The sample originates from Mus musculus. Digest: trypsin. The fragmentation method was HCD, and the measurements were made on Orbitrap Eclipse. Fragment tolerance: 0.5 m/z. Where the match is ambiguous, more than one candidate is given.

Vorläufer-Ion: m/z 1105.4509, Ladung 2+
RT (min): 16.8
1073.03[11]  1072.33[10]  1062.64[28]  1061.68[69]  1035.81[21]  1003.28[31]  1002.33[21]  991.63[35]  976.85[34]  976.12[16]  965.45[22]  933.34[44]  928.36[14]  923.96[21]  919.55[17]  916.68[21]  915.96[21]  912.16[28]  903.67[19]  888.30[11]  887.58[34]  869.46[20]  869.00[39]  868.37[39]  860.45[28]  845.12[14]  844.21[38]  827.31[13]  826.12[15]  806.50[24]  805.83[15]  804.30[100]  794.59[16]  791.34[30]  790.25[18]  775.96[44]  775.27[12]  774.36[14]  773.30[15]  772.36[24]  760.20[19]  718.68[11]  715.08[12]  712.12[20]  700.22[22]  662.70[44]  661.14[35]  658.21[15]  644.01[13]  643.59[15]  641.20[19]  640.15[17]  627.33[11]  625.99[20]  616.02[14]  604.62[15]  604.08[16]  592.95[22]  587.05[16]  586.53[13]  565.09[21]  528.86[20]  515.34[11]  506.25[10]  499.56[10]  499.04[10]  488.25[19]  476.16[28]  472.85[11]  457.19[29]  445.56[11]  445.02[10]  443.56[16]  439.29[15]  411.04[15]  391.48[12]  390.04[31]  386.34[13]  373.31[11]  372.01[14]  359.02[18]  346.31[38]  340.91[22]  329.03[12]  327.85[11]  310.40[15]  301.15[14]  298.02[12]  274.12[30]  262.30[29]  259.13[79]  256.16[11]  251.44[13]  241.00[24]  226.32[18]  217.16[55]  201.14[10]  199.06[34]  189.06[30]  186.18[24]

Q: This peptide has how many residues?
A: 20 residues in total.

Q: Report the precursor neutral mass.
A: Evaluating 2 × (m/z − 1.00728) gives 2208.887 Da.

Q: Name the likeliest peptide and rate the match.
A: EESEEGNSAESAAEERDQDK
Conf.: secure, 99%
Lower-ranked matches: -

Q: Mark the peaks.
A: y15^2+ at 804.30, b2 at 259.13, y9 at 1061.68, b9 at 933.34, y16^2+ at 868.37, b3 at 346.31, b6 or y5 at 661.14, y18^2+ at 976.85, y3 at 390.04, b4-H2O at 457.19, y2 at 262.30, y9 M+1 at 1062.64, y4-NH3 at 488.25, y6 at 790.25, y7 at 919.55, b5 at 604.08